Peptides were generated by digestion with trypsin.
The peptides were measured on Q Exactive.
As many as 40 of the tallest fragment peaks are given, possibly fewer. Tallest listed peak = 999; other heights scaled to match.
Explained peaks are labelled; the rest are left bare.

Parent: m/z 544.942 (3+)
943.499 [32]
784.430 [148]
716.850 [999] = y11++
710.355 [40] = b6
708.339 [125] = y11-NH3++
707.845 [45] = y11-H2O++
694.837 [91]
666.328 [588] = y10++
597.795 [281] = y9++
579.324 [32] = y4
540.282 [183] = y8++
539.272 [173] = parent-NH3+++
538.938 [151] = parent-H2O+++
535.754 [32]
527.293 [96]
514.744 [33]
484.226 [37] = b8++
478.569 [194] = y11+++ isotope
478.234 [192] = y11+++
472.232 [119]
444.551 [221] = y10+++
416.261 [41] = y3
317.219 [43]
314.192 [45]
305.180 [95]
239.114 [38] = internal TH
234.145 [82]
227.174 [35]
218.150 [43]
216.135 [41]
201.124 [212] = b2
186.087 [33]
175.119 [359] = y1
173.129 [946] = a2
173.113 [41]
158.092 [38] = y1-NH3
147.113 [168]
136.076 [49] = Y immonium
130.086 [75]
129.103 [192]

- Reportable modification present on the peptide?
  Negative.

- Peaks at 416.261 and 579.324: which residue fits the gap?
  The step is 163.063; tyrosine (Y) has residue mass 163.063 and matches it.

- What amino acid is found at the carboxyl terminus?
  Arginine (R)

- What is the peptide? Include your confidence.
  1. SLTHDRQESYLQR - 99%